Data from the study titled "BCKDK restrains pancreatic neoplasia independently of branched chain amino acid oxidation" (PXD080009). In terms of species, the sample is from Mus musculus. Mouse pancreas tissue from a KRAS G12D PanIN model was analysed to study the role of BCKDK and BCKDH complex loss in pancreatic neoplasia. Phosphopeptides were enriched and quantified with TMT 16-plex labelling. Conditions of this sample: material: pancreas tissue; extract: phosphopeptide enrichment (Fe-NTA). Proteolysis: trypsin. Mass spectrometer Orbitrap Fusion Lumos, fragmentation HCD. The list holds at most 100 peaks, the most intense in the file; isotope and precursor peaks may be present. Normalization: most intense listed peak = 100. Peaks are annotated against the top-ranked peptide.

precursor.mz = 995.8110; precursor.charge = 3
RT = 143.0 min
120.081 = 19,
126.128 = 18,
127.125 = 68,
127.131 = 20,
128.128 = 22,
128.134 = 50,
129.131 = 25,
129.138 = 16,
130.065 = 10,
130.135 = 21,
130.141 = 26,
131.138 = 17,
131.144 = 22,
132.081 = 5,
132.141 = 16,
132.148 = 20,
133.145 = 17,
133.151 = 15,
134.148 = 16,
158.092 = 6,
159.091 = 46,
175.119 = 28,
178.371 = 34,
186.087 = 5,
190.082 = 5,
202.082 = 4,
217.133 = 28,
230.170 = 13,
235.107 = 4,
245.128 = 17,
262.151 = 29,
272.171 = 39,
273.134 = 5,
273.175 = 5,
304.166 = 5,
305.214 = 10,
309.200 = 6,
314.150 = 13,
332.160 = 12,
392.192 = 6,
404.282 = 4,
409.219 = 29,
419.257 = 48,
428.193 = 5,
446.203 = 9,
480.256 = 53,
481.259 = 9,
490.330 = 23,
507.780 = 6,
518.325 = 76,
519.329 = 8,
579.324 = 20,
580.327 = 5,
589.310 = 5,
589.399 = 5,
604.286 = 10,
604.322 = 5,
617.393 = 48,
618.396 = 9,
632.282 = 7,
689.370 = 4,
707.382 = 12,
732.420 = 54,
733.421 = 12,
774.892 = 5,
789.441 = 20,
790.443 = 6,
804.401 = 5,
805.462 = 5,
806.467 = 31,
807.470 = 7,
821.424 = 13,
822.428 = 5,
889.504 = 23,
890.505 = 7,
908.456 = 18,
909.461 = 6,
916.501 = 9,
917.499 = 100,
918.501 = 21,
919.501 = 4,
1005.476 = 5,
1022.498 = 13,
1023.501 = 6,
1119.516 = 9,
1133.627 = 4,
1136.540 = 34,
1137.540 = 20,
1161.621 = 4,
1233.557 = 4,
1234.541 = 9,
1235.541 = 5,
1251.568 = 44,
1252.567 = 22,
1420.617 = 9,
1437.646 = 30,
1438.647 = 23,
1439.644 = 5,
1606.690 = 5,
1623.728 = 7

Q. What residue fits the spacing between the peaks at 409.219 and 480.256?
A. Gap 71.037: alanine (A), residue mass 71.037.

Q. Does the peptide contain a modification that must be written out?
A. Yep: a TMTpro tag on the N-terminus and deamidation on N4.

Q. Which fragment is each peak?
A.
175.119: y1 +R
262.151: y2 +S
409.219: y3 +F
480.256: y4 +A
579.324: y5 +V
707.382: y6 +Q
821.424: y7 +N
908.456: y8 +S
1022.498: y9 +N
1136.540: y10 +N
1251.568: y11 +D
1437.646: y12 +W
1623.728: y13 +W
1234.541: y21^2+
419.257: b1 +[TMTpro]-N
518.325: b2 +V
617.393: b3 +V
732.420: b4 +N[Deamidated]
789.441: b5 +G
917.499: b6 +Q
1161.621: b8 +PF
158.092: y1-NH3
392.192: y3-NH3
689.370: y6-H2O
804.401: y7-NH3
1005.476: y9-NH3
1119.516: y10-NH3
1233.557: y11-H2O
1420.617: y12-NH3
1606.690: y13-NH3
490.330: a2
589.399: a3
889.504: a6
1133.627: a8
186.087: internal-GQ
202.082: internal-SN
217.133: internal-PF-CO
235.107: internal-FS
245.128: internal-PF
314.150: internal-PFS-H2O
332.160: internal-PFS
446.203: internal-PFSN
632.282: internal-PFSNW
120.081: imm F
159.091: imm W
305.214: cleaved tag
126.128: tag reporter
127.125: tag reporter
127.131: tag reporter
128.128: tag reporter
128.134: tag reporter
129.131: tag reporter
129.138: tag reporter
130.135: tag reporter
130.141: tag reporter
131.138: tag reporter
131.144: tag reporter
132.141: tag reporter
132.148: tag reporter
133.145: tag reporter
133.151: tag reporter
134.148: tag reporter
481.259: y4 13C
519.329: b2 13C
580.327: y5 13C
618.396: b3 13C
733.421: b4 13C
790.443: b5 13C
822.428: y7 13C
890.505: a6 13C
909.461: y8 13C
918.501: b6 13C
919.501: b6 13C2
1023.501: y9 13C
1137.540: y10 13C
1252.567: y11 13C
1438.647: y12 13C
1439.644: y12 13C2

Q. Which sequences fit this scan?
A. [TMTpro]-NVVN[Deamidated]GQPFSNWWDNNSNQVAFSR
Confidence: near certain

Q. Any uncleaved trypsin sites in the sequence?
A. None.